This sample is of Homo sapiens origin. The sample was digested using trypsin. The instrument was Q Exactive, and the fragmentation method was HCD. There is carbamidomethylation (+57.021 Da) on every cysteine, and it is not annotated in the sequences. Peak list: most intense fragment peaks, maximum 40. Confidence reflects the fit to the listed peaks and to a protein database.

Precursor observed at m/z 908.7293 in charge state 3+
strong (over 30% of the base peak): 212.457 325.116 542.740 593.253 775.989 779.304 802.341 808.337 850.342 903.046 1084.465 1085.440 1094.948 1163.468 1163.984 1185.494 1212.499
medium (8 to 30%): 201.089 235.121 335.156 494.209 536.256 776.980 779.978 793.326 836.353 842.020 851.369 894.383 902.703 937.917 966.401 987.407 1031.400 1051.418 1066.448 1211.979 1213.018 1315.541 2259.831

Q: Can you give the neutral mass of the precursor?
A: 2723.166 Da. Working: subtract the proton mass 1.00728 from the m/z, then multiply by 3.

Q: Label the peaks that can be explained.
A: 1084.47 is y9; 903.05 is p-NH3^3; 850.34 is y7; 1094.95 is y19^2; 593.25 is y10^2; 1185.49 is y10; 542.74 is y9^2; 1163.47 is y20^2; 902.70 is p-H2O^3; 201.09 is b2; 235.12 is int. PH; 987.41 is y8; 1211.98 is y21^2; 1051.42 is b10; 793.33 is y6; 494.21 is y8^2; 335.16 is y2; 536.26 is b5; 1066.45 is b20^2; 937.92 is b17^2; 966.40 is b18^2

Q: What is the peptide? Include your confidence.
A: {"AETPHGAEEECKAETPHGAEEECR": "very strong, 99%"}

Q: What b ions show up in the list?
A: b2, b5, b10, b17, b18 and b20.

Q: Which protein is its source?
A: Transforming acidic coiled-coil-containing protein 3 (TACC3, Q9Y6A5), residues 214 to 237.

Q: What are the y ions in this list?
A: y2, y6, y7, y8, y9, y10, y19, y20 and y21.

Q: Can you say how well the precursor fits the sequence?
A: By calculation the m/z is 908.7135, which means an error of +17.4 ppm.